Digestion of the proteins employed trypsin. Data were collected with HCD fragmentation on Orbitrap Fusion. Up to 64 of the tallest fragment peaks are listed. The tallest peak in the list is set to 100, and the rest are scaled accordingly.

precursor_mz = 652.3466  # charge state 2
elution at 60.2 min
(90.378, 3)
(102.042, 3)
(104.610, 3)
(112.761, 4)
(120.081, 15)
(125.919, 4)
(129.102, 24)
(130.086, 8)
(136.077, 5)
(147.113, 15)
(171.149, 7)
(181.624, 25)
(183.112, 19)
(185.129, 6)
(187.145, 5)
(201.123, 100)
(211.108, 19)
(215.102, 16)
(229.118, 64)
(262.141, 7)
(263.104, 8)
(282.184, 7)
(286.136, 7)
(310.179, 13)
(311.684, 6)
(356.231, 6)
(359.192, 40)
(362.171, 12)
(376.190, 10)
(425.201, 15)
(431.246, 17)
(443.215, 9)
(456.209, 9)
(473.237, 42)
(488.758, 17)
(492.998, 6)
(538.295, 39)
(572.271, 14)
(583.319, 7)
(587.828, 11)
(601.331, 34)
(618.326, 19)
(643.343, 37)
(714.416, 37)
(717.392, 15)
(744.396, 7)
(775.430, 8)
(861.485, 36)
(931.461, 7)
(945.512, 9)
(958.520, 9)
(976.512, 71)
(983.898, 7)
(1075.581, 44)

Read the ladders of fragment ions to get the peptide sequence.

Precursor neutral mass is 1302.679 Da (m/z 652.3466, charge state 2+).

Here is the y series, read from the C-terminus and starting from water plus a proton (19.018):
y1 147.113: +128.095 = K
y2 262.141: +115.028 = D
y3 359.192: +97.051 = P
y4 473.237: +114.045 = N
y5 601.331: +128.094 = K
y6 714.416: +113.085 = L/I
y7 861.485: +147.069 = F
y8 976.512: +115.027 = D
y9 1075.581: +99.069 = V
Difference between MH+ and the last y ion: 228.10 = a gap that fits D + L/I, or E + V, or M + P, or N + N (order open)

b-ion ladder, read starting at the N-terminus, from a single proton (1.007):
b2 229.118: +228.111 = a gap that fits D + L/I, or E + V, or M + P (order open)
b4 443.215: +214.097 = a gap that fits D + V (order open)
b ion 945.512: +502.297 = a stretch that the mass alone does not identify
The gap from the last b ion to the whole peptide (MH+, less water) is 340.16, which corresponds to a stretch that the mass alone does not identify

Sequence with mass gaps: [gap 228.111]VDFLKNPDK. Each L may be isoleucine.

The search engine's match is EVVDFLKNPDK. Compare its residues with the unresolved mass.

228.111 Da is EV, whose residues add up to 228.111.
Whole peptide: calculated 1302.682 Da, measured 1302.679.

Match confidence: secure, 99%
Annotation: 120.081 is immonium F; 129.102 is y1-H2O; 130.086 is y1-NH3; 147.113 is y1; 201.123 is a2; 211.108 is b2-H2O; 215.102 is int. VD; 229.118 is b2; 262.141 is y2; 263.104 is int. DF; 310.179 is b3-H2O; 356.231 is int. LKN; 359.192 is y3; 362.171 is int. VDF; 376.190 is int. DFL; 425.201 is b4-H2O; 431.246 is y7++; 443.215 is b4; 456.209 is y4-NH3; 473.237 is y4; 488.758 is y8++; 538.295 is y9++; 572.271 is b5-H2O; 583.319 is y5-H2O; 587.828 is y10++; 601.331 is y5; 643.343 is prec-H2O++; 714.416 is y6; 861.485 is y7; 945.512 is b8; 976.512 is y8; 1075.581 is y9